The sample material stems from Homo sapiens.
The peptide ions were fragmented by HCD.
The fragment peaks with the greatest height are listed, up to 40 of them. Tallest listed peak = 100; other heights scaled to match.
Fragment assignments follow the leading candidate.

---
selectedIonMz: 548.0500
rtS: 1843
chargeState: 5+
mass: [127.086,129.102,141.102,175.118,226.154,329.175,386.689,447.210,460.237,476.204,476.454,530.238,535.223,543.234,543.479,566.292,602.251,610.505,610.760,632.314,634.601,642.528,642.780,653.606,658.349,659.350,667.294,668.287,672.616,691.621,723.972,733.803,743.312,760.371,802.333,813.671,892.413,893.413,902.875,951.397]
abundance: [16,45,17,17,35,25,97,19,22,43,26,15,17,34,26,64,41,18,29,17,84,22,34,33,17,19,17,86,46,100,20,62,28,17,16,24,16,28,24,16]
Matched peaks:
566.292,b6
760.371,b9-NH3
141.102,a2
Potential peptides:
1) APKPDGPGGGPGGSHMGGNYGDDRRGGRG: tentative, 60%
Neutral mass: 2735.214 Da